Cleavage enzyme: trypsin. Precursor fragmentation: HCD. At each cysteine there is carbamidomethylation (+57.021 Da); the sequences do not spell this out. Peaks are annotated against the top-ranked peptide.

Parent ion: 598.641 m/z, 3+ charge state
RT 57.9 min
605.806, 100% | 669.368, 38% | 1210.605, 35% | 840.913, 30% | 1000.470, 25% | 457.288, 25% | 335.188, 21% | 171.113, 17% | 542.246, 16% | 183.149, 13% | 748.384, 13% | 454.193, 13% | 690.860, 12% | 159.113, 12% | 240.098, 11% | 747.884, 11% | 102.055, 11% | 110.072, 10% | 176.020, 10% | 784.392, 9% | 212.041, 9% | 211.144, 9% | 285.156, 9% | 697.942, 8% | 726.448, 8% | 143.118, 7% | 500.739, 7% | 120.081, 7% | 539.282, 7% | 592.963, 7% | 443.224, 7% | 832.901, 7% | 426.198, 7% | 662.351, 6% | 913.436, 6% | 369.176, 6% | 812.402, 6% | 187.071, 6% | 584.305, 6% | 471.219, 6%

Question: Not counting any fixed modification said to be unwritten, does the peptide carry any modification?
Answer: No, none to report.

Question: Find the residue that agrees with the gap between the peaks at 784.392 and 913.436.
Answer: The gap comes to 129.044. The residue that fits is glutamate (E), residue mass 129.043.

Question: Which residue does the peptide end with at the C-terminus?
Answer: Lysine, i.e. K.

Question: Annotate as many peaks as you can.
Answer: [(457.288, "y4+"), (669.368, "y6+"), (335.188, "y6++"), (784.392, "y7+"), (913.436, "y8+"), (1000.470, "y9+"), (500.739, "y9++"), (1210.605, "y11+"), (605.806, "y11++"), (662.351, "y12++"), (690.860, "y13++"), (747.884, "y14++"), (812.402, "y15++"), (840.913, "y16++"), (171.113, "b2+"), (471.219, "b5+"), (584.305, "b6+"), (454.193, "b5-NH3+"), (143.118, "a2+"), (443.224, "a5+"), (592.963, "p-NH3+++"), (183.149, "int LP-CO"), (187.071, "int GE"), (211.144, "int LP"), (285.156, "int NGL"), (542.246, "int PISED"), (102.055, "immonium E"), (748.384, "y14++ isotope")]

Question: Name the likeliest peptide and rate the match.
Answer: LGENGLPISEDPDGPRK [near certain, 99%]

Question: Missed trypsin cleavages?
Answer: Yes; the enzyme missed 1, after R16.

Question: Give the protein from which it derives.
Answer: POZ-, AT hook-, and zinc finger-containing protein 1 (PATZ1, Q9HBE1), residues 331 to 347.

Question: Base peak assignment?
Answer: The peak at m/z 605.806 is assigned to y11++, which represents the last 11 residues (PISEDPDGPRK), charge 2+.

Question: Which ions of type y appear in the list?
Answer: y4, y6, y7, y8, y9, y11, y12, y13, y14, y15 and y16.